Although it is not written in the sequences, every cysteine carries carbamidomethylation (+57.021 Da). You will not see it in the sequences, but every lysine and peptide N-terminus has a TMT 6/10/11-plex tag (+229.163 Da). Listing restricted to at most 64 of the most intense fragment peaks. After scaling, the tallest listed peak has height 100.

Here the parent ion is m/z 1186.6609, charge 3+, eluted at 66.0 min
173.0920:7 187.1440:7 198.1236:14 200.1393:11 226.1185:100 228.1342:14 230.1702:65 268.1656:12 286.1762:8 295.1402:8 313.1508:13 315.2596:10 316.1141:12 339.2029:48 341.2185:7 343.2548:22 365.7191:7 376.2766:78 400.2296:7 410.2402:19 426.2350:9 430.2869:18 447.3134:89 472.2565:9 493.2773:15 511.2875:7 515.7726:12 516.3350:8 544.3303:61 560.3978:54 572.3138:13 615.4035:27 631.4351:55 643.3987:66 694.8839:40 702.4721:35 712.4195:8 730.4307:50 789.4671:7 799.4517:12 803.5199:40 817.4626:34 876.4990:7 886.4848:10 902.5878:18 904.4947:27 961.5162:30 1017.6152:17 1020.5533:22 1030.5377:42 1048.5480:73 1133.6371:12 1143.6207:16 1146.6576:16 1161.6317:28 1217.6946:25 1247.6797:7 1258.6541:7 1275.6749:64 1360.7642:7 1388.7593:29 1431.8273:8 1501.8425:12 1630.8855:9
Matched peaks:
376.28	y(1)
447.31	y(2)
560.40	y(3)
631.44	y(4)
702.47	y(5)
803.52	y(6)
902.59	y(7)
1017.62	y(8)
1146.66	y(9)
1217.69	y(10)
1431.83	y(12)
343.25	b(1)
430.29	b(2)
544.33	b(3)
643.40	b(4)
730.43	b(5)
817.46	b(6)
904.49	b(7)
961.52	b(8)
1048.55	b(9)
1161.63	b(10)
1275.67	b(11)
1388.76	b(12)
1501.84	b(13)
1630.89	b(14)
1020.55	y(18)-NH3(2+)
1133.64	y(20)-NH3(2+)
712.42	b(5)-H2O
799.45	b(6)-H2O
886.48	b(7)-H2O
1030.54	b(9)-H2O
1143.62	b(10)-H2O
1258.65	b(11)-NH3
315.26	a(1)
516.34	a(3)
615.40	a(4)
789.47	a(6)
876.50	a(7)
1247.68	a(11)
1360.76	a(12)
173.09	AT internal
198.12	PQ-CO internal
200.14	IN-CO internal
226.12	PQ internal
228.13	IN internal
268.17	LAT-H2O internal
286.18	LAT internal
295.14	SPQ-H2O internal
313.15	SPQ internal
316.11	AED internal
339.20	PQL internal
341.22	INL internal
410.24	PQLA internal
426.24	SPQL internal
511.29	PQLAT internal
230.17	whole tag
Candidate sequences:
#1 LSNVSSSGSINLLESPQLATLAEDVTAALAK (0.99)
Calculated mass: 3556.9606 Da
Share of listed intensity explained: 93%
Bond coverage: 25 of 30
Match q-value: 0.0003
Neutral mass: 3556.961 Da
Residues whose order the peaks leave open: S15-A19, T20-L21

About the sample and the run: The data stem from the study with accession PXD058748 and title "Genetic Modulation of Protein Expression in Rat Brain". The sample material stems from Rattus norvegicus. Sample conditions: material: whole brain. Proteins were subjected to digestion with trypsin. How were the spectra acquired? On Orbitrap Fusion, using HCD.